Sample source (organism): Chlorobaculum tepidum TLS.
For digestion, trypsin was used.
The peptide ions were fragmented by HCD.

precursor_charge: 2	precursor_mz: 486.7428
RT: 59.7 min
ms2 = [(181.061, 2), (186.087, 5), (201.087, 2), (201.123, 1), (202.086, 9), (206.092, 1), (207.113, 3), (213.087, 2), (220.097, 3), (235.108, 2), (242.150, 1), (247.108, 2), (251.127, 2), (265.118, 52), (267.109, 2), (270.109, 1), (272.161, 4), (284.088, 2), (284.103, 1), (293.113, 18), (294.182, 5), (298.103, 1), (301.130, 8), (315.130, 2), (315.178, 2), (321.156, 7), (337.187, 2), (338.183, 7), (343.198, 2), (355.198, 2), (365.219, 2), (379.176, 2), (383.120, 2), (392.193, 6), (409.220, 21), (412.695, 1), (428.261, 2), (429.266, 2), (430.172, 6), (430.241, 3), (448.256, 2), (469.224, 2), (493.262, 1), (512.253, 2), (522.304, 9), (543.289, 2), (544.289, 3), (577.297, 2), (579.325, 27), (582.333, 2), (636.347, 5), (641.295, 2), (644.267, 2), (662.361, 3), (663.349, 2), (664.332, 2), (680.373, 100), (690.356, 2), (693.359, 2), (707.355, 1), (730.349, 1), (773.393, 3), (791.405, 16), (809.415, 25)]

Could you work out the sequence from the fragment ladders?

The precursor has m/z 486.7428 and charge 2+, which gives a neutral mass of 971.471 Da.

y series, read from the C-terminus, beginning at water plus a proton (19.018):
y2 338.183: +319.165 = a gap that could be R + Y
y3 409.220: +71.037 = A
y4 522.304: +113.084 = L/I
y5 579.325: +57.021 = G
y6 680.373: +101.048 = T
y7 809.415: +129.042 = E
Beyond the last y ion, up to the whole peptide (MH+): 163.06 = Y

Combined: YETGLA<319.165>. These steps give only the mass of each gap. L is written for L/I.

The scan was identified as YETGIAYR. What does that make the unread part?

319.165 Da is YR, whose residues add up to 319.164.
Total: 971.471 Da calculated, 971.471 Da from the precursor.

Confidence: confident, 99%
Peaks accounted for: y(6) 680.373 | a(2) 265.118 | y(5) 579.325 | y(7) 809.415 | y(3) 409.220 | b(2) 293.113 | y(7)-H2O 791.405 | y(4) 522.304 | y(2) 338.183 | y(2)-NH3 321.156 | y(3)-NH3 392.193 | internal TGI 272.161 | internal AY-CO 207.113 | y(6)-H2O 662.361 | internal TGIA 343.198 | internal AY 235.108 | y(6)-NH3 663.349 | internal GIA 242.150